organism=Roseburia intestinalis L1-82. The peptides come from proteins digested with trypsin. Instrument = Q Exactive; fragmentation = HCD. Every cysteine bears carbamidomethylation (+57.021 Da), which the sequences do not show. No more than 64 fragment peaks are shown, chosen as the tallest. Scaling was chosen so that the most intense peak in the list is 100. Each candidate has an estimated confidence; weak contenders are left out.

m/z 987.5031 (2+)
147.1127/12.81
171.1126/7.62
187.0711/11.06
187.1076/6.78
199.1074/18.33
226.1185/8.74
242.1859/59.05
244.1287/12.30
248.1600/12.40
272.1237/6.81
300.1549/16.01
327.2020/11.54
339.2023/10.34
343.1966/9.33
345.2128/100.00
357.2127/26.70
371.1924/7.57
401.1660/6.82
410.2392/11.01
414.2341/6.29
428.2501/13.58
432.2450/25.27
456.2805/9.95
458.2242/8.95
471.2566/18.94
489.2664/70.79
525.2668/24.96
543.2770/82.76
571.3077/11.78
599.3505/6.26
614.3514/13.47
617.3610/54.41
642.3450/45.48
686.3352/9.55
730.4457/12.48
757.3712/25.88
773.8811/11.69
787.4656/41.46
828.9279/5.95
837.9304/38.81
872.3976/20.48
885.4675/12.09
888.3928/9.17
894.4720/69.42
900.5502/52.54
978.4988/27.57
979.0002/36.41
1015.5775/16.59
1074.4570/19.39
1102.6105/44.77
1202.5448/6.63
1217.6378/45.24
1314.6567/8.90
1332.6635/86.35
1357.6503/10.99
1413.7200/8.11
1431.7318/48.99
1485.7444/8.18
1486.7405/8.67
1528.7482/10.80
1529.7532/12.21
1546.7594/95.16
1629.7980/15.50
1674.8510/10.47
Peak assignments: y1 +K at 147.11, y2 +T at 248.16, y3 +P at 345.21, y4 +S at 432.25, y5 +G at 489.27, y6 +K at 617.36, y7 +L at 730.45, y8 +G at 787.47, y9 +L at 900.55, y10 +D at 1015.58, y11 +S at 1102.61, y12 +D at 1217.64, y13 +D at 1332.66, y14 +V at 1431.73, y15 +D at 1546.76, y15++ at 773.88, y16 +K at 1674.85, y16++ at 837.93, y17++ +L at 894.47, b2 +AD at 187.07, b3 +L at 300.15, b4 +K at 428.25, b5 +D at 543.28, b6 +V at 642.35, b7 +D at 757.37, b8 +D at 872.40, b10 +SD at 1074.46, b13 +LGL at 1357.65, b14 +K at 1485.74, b16 +GS at 1629.80, y3-H2O at 327.20, y4-H2O at 414.23, y5-H2O at 471.26, y6-H2O at 599.35, y13-H2O at 1314.66, y14-H2O at 1413.72, y15-H2O at 1528.75, y16-H2O++ at 828.93, y17-H2O++ at 885.47, b4-H2O at 410.24, b5-H2O at 525.27, a6 at 614.35, precursor-H2O++ at 978.50, internal-LG at 171.11, internal-PT at 199.11, internal-LK at 242.19, internal-KD at 244.13, internal-KDV at 343.20, internal-DLK at 357.21, internal-LKDV at 456.28, internal-KDVD at 458.22, precursor-H2O++ 13C at 979.00, b14 13C at 1486.74, y15-H2O 13C at 1529.75
Call: ADLKDVDDSDLGLKGSPTK (prob. 99%)
Mods: none
Monoisotopic mass: 1972.9953 Da
Precursor mass error: -1.9 ppm
Share of listed intensity explained: 95%
Bond coverage: 17 of 18
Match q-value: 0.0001
From protein: Electron transfer flavoprotein small subunit (carD, C7G574)
Protein positions: 205-223
Order taken from the database: A1-D2